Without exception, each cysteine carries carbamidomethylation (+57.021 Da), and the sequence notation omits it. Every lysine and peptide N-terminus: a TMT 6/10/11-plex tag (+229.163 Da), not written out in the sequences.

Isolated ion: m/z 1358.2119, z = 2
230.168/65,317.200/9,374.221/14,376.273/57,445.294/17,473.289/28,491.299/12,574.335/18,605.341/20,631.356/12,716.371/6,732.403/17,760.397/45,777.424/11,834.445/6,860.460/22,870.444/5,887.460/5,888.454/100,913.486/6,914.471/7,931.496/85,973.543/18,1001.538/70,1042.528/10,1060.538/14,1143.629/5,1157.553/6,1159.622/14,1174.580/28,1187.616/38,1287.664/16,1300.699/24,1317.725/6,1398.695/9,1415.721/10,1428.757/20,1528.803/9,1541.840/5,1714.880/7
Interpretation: SGVTGEQIWLQINEPTQNDK (very strong)
Modified residues: only the fixed ones
Elemental formula: C113[13C]8H193N29[15N]2O39
Precursor error: -6.9 ppm
Intensity explained: 97%
Bonds covered: 18 of 19
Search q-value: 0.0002
Observed mass: 2714.409 Da
Order taken from the database: T16-Q17
Marked peaks:
* 376.273 = y1 +K
* 491.299 = y2 +D
* 605.341 = y3 +N
* 834.445 = y5 +TQ
* 931.496 = y6 +P
* 1060.538 = y7 +E
* 1174.580 = y8 +N
* 1287.664 = y9 +I
* 1415.721 = y10 +Q
* 1528.803 = y11 +L
* 1714.880 = y12 +W
* 317.200 = b1 +S
* 374.221 = b2 +G
* 473.289 = b3 +V
* 574.335 = b4 +T
* 631.356 = b5 +G
* 760.397 = b6 +E
* 888.454 = b7 +Q
* 1001.538 = b8 +I
* 1187.616 = b9 +W
* 1300.699 = b10 +L
* 1428.757 = b11 +Q
* 1541.840 = b12 +I
* 716.371 = y4-NH3
* 913.486 = y6-H2O
* 914.471 = y6-NH3
* 1042.528 = y7-H2O
* 1157.553 = y8-NH3
* 1398.695 = y10-NH3
* 870.444 = b7-H2O
* 445.294 = a3
* 732.403 = a6
* 860.460 = a7
* 973.543 = a8
* 1159.622 = a9
* 230.168 = cleaved tag

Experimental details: The enzyme used for digestion was trypsin. Acquired with HCD fragmentation.